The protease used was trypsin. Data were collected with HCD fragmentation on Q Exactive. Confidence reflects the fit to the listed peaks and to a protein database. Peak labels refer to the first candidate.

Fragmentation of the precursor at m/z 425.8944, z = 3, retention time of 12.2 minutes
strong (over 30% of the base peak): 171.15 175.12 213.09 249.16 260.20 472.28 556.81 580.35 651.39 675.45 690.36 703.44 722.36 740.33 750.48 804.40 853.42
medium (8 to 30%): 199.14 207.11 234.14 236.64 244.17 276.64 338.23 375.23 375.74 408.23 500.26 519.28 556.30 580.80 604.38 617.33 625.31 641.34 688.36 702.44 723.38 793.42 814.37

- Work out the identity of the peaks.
  m/z 260.20: y2 +IK
m/z 375.23: y3 +D
m/z 472.28: y4 +P
m/z 236.64: y4^2+
m/z 500.26: y8^2+
m/z 556.81: y9^2+ +L
m/z 690.36: b5
m/z 804.40: b6 +N
m/z 249.16: a2

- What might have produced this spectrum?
  YLREQNPDIK (99%)

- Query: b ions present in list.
  b5 and b6.

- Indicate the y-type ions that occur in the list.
  y2, y3, y4, y8 and y9.